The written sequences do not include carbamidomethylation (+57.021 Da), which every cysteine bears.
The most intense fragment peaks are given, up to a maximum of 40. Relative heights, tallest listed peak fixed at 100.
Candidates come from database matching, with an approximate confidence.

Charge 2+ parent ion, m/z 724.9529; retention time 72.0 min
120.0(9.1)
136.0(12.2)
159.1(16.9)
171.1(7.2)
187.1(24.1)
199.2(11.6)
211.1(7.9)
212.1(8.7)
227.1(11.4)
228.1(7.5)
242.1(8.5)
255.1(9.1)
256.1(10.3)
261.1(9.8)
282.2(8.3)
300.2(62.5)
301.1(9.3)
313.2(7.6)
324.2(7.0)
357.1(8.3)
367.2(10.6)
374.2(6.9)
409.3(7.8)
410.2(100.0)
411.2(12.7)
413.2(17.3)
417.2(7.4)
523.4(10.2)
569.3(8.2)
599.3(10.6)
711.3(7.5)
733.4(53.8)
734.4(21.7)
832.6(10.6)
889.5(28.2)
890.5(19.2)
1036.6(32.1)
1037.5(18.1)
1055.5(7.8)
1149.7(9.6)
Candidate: SVILFGVPLIPGTK[+8.0142]
Assignment confidence: 0.99
PTMs: a heavy SILAC label on K14 | Mass error: +1.3 ppm | Bond coverage: 10 of 13 | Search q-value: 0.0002 | Protein match: Delta-aminolevulinic acid dehydratase (HEM2, P05373) | Location: 85-98 | Protein's organism: Saccharomyces cerevisiae | Residues the ladder does not order: S1-V2, P8-L9, T13-K14
Peak assignments: 256.1 is y(2) | 313.2 is y(3) | 410.2 is y(4) | 523.4 is y(5) | 733.4 is y(7) | 367.2 is y(7)++ | 832.6 is y(8) | 417.2 is y(8)++ | 889.5 is y(9) | 1036.6 is y(10) | 1149.7 is y(11) | 187.1 is b(2) | 300.2 is b(3) | 413.2 is b(4) | 282.2 is b(3)-H2O | 599.3 is b(6)-H2O | 159.1 is a(2) | 120.0 is imm(F) | 411.2 is y(4) isotope | 734.4 is y(7) isotope | 890.5 is y(9) isotope | 1037.5 is y(10) isotope

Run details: The sample was sourced from Saccharomyces cerevisiae. The study asks whether the conserved aspartic protease Ddi1 helps repair DNA-protein crosslinks in budding yeast. Chromatin from yeast lacking WSS1 and DDI1, complemented with either wild-type DDI1 or the protease-dead ddi1-D220A and treated with hydroxyurea, was compared by SILAC proteomics. For digestion, trypsin was used. Instrument = Orbitrap Fusion; fragmentation = HCD. MS2 resolution: low (0.5 m/z tolerance).